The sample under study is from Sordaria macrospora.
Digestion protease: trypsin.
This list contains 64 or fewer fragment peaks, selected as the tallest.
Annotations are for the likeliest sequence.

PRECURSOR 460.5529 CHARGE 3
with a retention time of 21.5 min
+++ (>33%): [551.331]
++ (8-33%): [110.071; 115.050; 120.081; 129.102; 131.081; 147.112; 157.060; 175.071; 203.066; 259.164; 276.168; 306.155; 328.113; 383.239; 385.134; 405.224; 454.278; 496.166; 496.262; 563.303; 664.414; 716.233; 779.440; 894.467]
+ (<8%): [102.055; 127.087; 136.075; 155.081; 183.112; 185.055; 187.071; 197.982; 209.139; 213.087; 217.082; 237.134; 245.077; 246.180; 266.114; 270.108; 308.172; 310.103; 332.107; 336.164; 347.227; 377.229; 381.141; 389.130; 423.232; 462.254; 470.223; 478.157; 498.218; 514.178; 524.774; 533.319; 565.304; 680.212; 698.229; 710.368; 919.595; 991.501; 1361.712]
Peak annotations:
mz,ion
102.055,immonium E
110.071,immonium H
127.087,internal-GP-CO
129.102,y1-H2O
147.112,y1
155.081,internal-GP
175.071,a2
185.055,b2-H2O
187.071,internal-EG
203.066,b2
209.139,internal-HV-CO
213.087,internal-PD
217.082,internal-DE-CO
237.134,internal-HV
245.077,internal-DE
246.180,y2
270.108,internal-GPD
276.168,y5²⁺
306.155,internal-PAH
308.172,internal-AHV
328.113,internal-PDD
332.107,b3
383.239,y3
385.134,internal-GPDD
389.130,b4
405.224,internal-PAHV
454.278,y4
496.262,y9²⁺
524.774,y10²⁺
551.331,y5
664.414,y6
698.229,b7-H2O
716.233,b7
779.440,y7
894.467,y8
Assignment: SDEGPDDLPAHVK
How sure: near certain
Formula: C58H90N16O23; Theoretical neutral mass: 1378.6365 Da; Explained intensity: 70%; Cleavages seen: 11 of 12; Organism: Sordaria macrospora; Observed mass: 1378.637 Da; Cleavage: one end was not made by the enzyme